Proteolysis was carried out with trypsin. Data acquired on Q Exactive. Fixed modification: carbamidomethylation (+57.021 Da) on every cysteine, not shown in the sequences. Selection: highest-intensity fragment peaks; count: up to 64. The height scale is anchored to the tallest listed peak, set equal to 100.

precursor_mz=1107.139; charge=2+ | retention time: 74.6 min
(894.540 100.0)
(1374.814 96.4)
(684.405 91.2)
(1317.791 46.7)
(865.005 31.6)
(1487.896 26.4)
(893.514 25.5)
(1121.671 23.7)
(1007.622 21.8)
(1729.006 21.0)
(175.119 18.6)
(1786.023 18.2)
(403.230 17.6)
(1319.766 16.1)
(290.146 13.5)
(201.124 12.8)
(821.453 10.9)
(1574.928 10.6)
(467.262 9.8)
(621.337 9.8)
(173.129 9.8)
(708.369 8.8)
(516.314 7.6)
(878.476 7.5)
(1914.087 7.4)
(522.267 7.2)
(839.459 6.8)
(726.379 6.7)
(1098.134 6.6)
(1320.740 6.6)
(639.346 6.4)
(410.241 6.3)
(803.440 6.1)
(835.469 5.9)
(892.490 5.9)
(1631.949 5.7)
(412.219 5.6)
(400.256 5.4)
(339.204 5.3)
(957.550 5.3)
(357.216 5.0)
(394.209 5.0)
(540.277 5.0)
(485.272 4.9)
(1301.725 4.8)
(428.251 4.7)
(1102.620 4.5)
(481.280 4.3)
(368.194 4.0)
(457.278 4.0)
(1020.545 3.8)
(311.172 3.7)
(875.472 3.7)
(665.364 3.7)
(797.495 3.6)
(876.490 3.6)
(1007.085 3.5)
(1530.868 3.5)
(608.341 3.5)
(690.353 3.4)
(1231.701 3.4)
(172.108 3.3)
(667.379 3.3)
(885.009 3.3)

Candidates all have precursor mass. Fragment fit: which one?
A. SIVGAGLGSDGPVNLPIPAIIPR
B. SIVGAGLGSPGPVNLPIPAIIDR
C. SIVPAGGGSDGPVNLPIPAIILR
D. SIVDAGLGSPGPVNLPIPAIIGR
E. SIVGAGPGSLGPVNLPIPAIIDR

E

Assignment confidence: 0.99
What each peak is:
* 175.119 = y1
* 290.146 = y2
* 403.230 = y3
* 516.314 = y4
* 684.405 = y6
* 797.495 = y7
* 894.540 = y8
* 1007.622 = y9
* 1121.671 = y10
* 1317.791 = y12
* 1374.814 = y13
* 1487.896 = y14
* 1574.928 = y15
* 1631.949 = y16
* 1729.006 = y17
* 865.005 = y17++
* 1786.023 = y18
* 893.514 = y18++
* 1914.087 = y20
* 957.550 = y20++
* 1007.085 = y21++
* 201.124 = b2
* 357.216 = b4
* 428.251 = b5
* 485.272 = b6
* 639.346 = b8
* 726.379 = b9
* 839.459 = b10
* 667.379 = y6-NH3
* 885.009 = y18-NH3++
* 339.204 = b4-H2O
* 410.241 = b5-H2O
* 467.262 = b6-H2O
* 621.337 = b8-H2O
* 708.369 = b9-H2O
* 821.453 = b10-H2O
* 878.476 = b11-H2O
* 1301.725 = b15-H2O
* 173.129 = a2
* 400.256 = a5
* 457.278 = a6
* 1098.134 = p-H2O++
* 311.172 = int PVN
* 368.194 = int GPVN
* 412.219 = int PGSLG